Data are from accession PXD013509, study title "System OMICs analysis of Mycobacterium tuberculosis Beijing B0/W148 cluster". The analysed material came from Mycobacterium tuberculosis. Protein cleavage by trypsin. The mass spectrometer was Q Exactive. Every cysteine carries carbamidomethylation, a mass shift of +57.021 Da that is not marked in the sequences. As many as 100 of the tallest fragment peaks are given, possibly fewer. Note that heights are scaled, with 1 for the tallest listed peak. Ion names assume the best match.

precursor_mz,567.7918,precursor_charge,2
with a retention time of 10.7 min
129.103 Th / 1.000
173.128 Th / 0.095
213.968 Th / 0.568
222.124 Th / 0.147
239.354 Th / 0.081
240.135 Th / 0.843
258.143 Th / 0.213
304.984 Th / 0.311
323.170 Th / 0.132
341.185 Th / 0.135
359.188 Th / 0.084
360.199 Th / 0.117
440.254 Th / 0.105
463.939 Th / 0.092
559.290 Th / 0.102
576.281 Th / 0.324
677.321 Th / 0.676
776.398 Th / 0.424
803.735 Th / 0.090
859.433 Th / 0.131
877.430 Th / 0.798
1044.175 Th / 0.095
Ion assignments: 360.199 is y3, 576.281 is y5, 677.321 is y6, 776.398 is y7, 877.430 is y8, 258.143 is b2, 359.188 is b3, 859.433 is y8-H2O, 240.135 is b2-H2O, 341.185 is b3-H2O, 440.254 is b4-H2O
Leading candidate: EKTVTSEANR
P(correct): 99%
Not ruled out: none found
Modified residues: none
Calculated mass: 1133.5677 Da
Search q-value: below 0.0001
Protein match: Large ribosomal subunit protein bL17 (rplQ, P9WHD3)
Residues: 118-127
Taxon: Mycobacterium tuberculosis
Neutral mass: 1133.569 Da